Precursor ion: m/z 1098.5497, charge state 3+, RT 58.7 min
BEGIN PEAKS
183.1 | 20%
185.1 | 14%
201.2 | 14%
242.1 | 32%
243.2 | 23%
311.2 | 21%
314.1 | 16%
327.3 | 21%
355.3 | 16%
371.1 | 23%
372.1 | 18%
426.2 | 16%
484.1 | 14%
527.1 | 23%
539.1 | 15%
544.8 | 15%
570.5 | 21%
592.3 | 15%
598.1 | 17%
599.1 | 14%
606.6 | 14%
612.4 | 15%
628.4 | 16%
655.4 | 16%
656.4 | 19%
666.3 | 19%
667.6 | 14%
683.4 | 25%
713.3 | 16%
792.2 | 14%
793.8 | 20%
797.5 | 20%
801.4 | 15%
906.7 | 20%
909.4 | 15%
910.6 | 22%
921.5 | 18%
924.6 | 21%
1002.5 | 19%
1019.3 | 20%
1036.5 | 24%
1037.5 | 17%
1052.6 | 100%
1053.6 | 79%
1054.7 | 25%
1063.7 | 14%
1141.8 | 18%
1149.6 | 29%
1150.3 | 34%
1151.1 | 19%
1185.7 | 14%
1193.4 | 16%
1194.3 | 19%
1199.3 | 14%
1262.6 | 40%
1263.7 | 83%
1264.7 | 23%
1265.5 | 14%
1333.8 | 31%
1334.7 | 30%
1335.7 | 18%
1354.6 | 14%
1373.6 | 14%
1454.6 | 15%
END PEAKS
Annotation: {"b2": 185.1, "b3": 242.1, "a4": 327.3, "b4": 355.3, "b5": 484.1, "y5": 598.1, "b6": 612.4, "a7": 655.4, "b7-NH3": 666.3, "y12^2": 667.6, "b7": 683.4, "y6": 713.3, "b9": 909.4, "y9": 1052.6, "y9 iso1": 1053.6, "y21^2": 1149.6, "y22^2": 1193.4, "y11": 1262.6, "y12": 1333.8, "y12 iso1": 1334.7}
Candidate peptides:
1. LAGLEQAILSPGQNSGNYFAPIPLEDHAENK (confidence 90%)
Modified residues: none | Mass error: -2.8 ppm | Explained intensity: 39% | Order taken from the database: L1-A2, P11-F19, P21-I22, P23-E25, H27-K31

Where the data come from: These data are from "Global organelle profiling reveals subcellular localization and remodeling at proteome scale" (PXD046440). Species in the dataset: Homo sapiens and Human coronavirus OC43. The study maps the subcellular location of human proteins by immuno-capture of organelles and subcellular structures from HEK293 cells carrying CRISPR-introduced endogenous tags, followed by mass spectrometry. It also profiles how protein localization changes after infection with coronavirus OC43. A centrifugation-based nuclear/organelle/cytosol fractionation complements the immunoprecipitations. Sample details: strain: HEK293; material: cells. enzyme=trypsin. Spectra from Orbitrap Fusion Lumos, fragmentation method HCD. Fragment tolerance: 0.5 m/z.